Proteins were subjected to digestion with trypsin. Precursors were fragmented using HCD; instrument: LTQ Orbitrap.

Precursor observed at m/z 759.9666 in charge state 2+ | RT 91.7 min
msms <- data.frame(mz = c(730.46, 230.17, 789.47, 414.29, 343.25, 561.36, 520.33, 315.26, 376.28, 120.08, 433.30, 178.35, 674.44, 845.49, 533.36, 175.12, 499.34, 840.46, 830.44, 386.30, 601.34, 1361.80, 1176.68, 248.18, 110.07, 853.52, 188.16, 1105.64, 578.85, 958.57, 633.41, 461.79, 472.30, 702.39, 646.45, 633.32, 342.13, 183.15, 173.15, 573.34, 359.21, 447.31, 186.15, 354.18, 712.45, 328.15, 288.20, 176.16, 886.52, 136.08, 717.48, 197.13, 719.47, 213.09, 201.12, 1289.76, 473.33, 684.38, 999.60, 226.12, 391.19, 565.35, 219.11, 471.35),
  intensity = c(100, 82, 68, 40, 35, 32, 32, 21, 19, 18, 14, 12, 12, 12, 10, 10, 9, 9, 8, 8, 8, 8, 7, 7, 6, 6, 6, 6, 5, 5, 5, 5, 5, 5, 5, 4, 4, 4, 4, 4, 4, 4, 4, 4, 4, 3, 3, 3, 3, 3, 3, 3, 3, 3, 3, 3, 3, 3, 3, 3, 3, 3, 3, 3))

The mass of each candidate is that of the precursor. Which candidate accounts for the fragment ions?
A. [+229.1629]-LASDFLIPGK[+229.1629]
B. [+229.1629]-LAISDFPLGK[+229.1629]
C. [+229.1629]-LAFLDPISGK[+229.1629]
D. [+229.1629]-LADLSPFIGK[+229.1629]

C, that is, [+229.1629]-LAFLDPISGK[+229.1629]. Matched b and y ions by option: 6 for A, 6 for B, 16 for C and 6 for D.

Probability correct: 99%
Assignments: imm F 120.08, IS internal 201.12, DP internal 213.09, AF internal 219.11, cleaved tag 230.17, a1 315.26, b1 343.25, y1 376.28, a2 386.30, b2 414.29, y2 433.30, y3 520.33, a3 533.36, b3 561.36, y4 633.41, a4 646.45, b4 674.44, y5-H2O 712.45, y5 730.46, b5 789.47, y6 845.49, b6 886.52, y7 958.57, b7 999.60, y8 1105.64, y9 1176.68